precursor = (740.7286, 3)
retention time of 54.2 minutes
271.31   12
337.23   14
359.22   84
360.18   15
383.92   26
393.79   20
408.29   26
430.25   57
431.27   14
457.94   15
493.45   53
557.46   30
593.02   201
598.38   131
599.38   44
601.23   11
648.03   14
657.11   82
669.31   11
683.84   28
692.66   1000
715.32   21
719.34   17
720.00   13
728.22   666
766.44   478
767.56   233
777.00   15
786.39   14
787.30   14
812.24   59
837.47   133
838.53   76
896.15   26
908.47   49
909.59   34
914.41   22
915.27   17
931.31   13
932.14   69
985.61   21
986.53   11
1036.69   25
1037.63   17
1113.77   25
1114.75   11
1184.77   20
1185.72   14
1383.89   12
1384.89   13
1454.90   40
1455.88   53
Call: (tmt)-GAQTQAQAQAQAAPAPAAPSR (99%)
Modified residues: a TMT 6/10/11-plex tag on the N-terminus
Elemental formula: C90[13C]4H155N30[15N]O31
Monoisotopic mass: 2219.1610 Da
Precursor error: +1.3 ppm
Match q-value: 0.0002
Protein match: 3'-5' exonuclease domain-containing protein (PAPYR_2681, A0ABQ8UNW7)
Residues: 1768-1788
Species: Paratrimastix pyriformis
Measured neutral mass: 2219.164 Da
Fragment ions: 359.22 y3 | 360.18 y3 13C | 383.92 y8^2 | 393.79 b6^2 | 430.25 y4 | 431.27 y4 13C | 557.46 b9^2 | 593.02 b10^2 | 598.38 y6 | 599.38 y6 13C | 657.11 b11^2 | 692.66 b12^2 | 715.32 b5 | 728.22 b13^2 | 766.44 y8 | 767.56 y8 13C | 812.24 b15^2 | 837.47 y9 | 838.53 y9 13C | 896.15 b17^2 | 908.47 y10 | 909.59 y10 13C | 914.41 b7 | 932.14 y19^2 | 985.61 b8 | 986.53 b8 13C | 1036.69 y11 | 1037.63 y11 13C | 1113.77 b9 | 1114.75 b9 13C | 1184.77 b10 | 1185.72 b10 13C | 1454.90 b13

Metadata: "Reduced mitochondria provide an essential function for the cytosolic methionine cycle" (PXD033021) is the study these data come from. The analysed material came from Paratrimastix pyriformis. The sample: material: cells; tmt channels: differential centrifugation subcellular fractions (LOPIT). For digestion, trypsin was used. These are CID spectra acquired on Orbitrap Fusion. Fragments were measured at unit resolution, so match them within 0.5 m/z.